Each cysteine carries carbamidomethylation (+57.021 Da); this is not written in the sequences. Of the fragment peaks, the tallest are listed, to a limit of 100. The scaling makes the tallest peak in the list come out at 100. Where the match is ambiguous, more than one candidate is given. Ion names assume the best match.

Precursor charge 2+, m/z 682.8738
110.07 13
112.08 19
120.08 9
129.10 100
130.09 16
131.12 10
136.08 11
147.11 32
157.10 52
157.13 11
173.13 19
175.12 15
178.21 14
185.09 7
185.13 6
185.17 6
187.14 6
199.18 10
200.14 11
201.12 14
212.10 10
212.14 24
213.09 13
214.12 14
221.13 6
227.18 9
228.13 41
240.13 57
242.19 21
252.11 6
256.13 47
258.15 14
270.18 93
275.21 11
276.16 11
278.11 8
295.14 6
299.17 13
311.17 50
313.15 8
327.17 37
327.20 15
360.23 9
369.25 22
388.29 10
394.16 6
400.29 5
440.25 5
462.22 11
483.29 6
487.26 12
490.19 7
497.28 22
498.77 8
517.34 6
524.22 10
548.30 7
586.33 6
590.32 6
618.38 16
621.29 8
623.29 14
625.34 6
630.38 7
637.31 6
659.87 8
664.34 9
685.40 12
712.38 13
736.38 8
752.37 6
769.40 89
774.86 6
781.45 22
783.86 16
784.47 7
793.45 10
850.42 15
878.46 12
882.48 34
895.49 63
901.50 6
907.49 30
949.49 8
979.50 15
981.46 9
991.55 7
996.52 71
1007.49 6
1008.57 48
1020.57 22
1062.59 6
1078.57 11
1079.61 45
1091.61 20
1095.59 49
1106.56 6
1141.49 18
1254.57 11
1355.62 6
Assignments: none made
Putative IDs: not identified
Measured neutral mass: 1363.733 Da

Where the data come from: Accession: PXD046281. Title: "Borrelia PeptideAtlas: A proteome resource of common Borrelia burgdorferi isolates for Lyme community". Taxonomy: Borreliella burgdorferi. Experimental condition: run type: fraction series; strain: B31-5A4; extract: total proteome, high pH reversed-phase fractionation; fraction: fraction 10.